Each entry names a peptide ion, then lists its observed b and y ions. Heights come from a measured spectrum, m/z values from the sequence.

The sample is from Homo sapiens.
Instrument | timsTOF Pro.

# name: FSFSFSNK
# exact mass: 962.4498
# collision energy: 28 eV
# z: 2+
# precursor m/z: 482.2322
(235.108 | 184) [b2]
(261.156 | 340) [y2]
(348.188 | 262) [y3]
(469.208 | 181) [b4]
(495.256 | 467) [y4]
(582.288 | 1000) [y5]
(729.357 | 255) [y6]
(816.389 | 754) [y7]
(817.352 | 296) [b7]

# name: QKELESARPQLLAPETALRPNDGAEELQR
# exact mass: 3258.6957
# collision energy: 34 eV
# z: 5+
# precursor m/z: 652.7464
(416.262 | 560) [y3]
(520.280 | 415) [b9(2+)]
(545.304 | 451) [y4]
(564.768 | 477) [y10(2+)]
(584.309 | 477) [b10(2+)]
(628.330 | 295) [b5]
(640.852 | 430) [b11(2+)]
(674.347 | 404) [y5]
(697.394 | 446) [b12(2+)]
(699.360 | 425) [y12(2+)]
(715.362 | 363) [b6]
(732.912 | 611) [b13(2+)]
(734.879 | 383) [y13(2+)]
(745.384 | 290) [y6]
(785.403 | 580) [y14(2+)]
(786.399 | 943) [b7]
(802.405 | 342) [y7]
(849.924 | 1000) [y15(2+)]
(896.484 | 238) [b16(2+)]
(898.450 | 585) [y16(2+)]
(917.432 | 326) [y8]
(933.969 | 181) [y17(2+)]
(1031.475 | 197) [y9]
(1128.528 | 306) [y10]

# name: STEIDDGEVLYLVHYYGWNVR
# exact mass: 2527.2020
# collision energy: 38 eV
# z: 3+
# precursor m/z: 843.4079
(318.130 | 649) [b3]
(431.214 | 945) [b4]
(546.241 | 613) [b5]
(547.762 | 784) [y8(2+)]
(631.331 | 207) [y5]
(653.838 | 459) [y10(2+)]
(661.268 | 90) [b6]
(735.370 | 676) [y11(2+)]
(791.912 | 775) [y12(2+)]
(794.394 | 640) [y6]
(841.446 | 919) [y13(2+)]
(934.478 | 1000) [y15(2+)]
(957.458 | 423) [y7]
(991.992 | 838) [y16(2+)]
(1049.505 | 423) [y17(2+)]
(1094.517 | 549) [y8]
(1106.047 | 486) [y18(2+)]
(1170.568 | 630) [y19(2+)]
(1222.547 | 360) [b11]
(1469.732 | 261) [y11]

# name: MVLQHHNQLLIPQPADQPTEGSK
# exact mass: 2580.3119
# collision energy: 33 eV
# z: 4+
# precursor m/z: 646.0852
(291.166 | 466) [y3]
(420.209 | 729) [y4]
(430.713 | 414) [b7(2+)]
(494.743 | 827) [b8(2+)]
(515.246 | 571) [y10(2+)]
(521.257 | 586) [y5]
(551.285 | 790) [b9(2+)]
(607.827 | 842) [b10(2+)]
(609.318 | 414) [b5]
(618.309 | 865) [y6]
(664.369 | 925) [b11(2+)]
(746.368 | 534) [y7]
(746.377 | 767) [b6]
(860.420 | 466) [b7]
(861.395 | 1000) [y8]
(861.457 | 143) [y16(2+)]
(932.432 | 511) [y9]
(988.478 | 211) [b8]
(1029.485 | 985) [y10]
(1327.730 | 444) [b11]

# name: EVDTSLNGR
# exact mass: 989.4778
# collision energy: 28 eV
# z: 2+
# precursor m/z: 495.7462
(346.183 | 522) [y3]
(459.267 | 861) [y4]
(546.299 | 1000) [y5]
(647.347 | 817) [y6]
(762.374 | 435) [y7]
(861.442 | 687) [y8]

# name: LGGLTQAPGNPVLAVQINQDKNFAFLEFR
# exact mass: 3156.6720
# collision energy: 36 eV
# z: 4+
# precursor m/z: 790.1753
(228.134 | 1000) [b3]
(322.187 | 448) [y2]
(341.218 | 513) [b4]
(442.266 | 480) [b5]
(451.230 | 312) [y3]
(465.248 | 513) [y7(2+)]
(564.314 | 409) [y4]
(570.325 | 435) [b6]
(586.317 | 559) [y9(2+)]
(641.362 | 208) [b7]
(711.382 | 318) [y5]
(738.414 | 390) [b8]
(764.881 | 532) [y12(2+)]
(782.420 | 630) [y6]
(795.436 | 396) [b9]
(821.423 | 578) [y13(2+)]
(885.452 | 461) [y14(2+)]
(909.479 | 786) [b10]
(929.488 | 396) [y7]
(934.986 | 656) [y15(2+)]
(970.505 | 565) [y16(2+)]
(1027.047 | 474) [y17(2+)]
(1043.531 | 156) [y8]
(1125.108 | 299) [y19(2+)]
(1171.626 | 156) [y9]
(1289.721 | 195) [b14]

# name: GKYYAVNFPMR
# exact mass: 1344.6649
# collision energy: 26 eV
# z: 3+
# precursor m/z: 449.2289
(306.159 | 645) [y2]
(349.187 | 368) [b3]
(403.212 | 875) [y3]
(512.250 | 329) [b4]
(550.281 | 1000) [y4]
(583.287 | 526) [b5]
(664.324 | 335) [y5]
(682.356 | 395) [b6]

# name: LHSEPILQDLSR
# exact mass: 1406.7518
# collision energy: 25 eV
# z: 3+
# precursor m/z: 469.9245
(251.150 | 416) [b2]
(338.182 | 745) [b3]
(375.235 | 826) [y3]
(467.225 | 758) [b4]
(490.262 | 436) [y4]
(517.269 | 483) [b9(2+)]
(564.278 | 503) [b5]
(618.321 | 1000) [y5]
(677.362 | 751) [b6]
(731.405 | 376) [y6]
(790.446 | 356) [b7]
(918.504 | 302) [b8]

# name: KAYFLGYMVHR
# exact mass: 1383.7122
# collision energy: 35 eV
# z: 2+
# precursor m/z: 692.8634
(312.178 | 524) [y2]
(363.203 | 514) [b3]
(510.271 | 686) [b4]
(542.287 | 829) [y4]
(623.355 | 524) [b5]
(705.350 | 1000) [y5]
(762.372 | 724) [y6]
(843.440 | 609) [b7]
(875.456 | 448) [y7]
(1022.524 | 362) [y8]
(1185.587 | 419) [y9]
(1256.625 | 295) [y10]

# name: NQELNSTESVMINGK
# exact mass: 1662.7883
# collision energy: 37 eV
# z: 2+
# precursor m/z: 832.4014
(318.177 | 535) [y3]
(372.151 | 879) [b3]
(431.261 | 1000) [y4]
(485.235 | 595) [b4]
(661.370 | 448) [y6]
(978.492 | 474) [y9]
(1065.525 | 336) [y10]
(1179.567 | 267) [y11]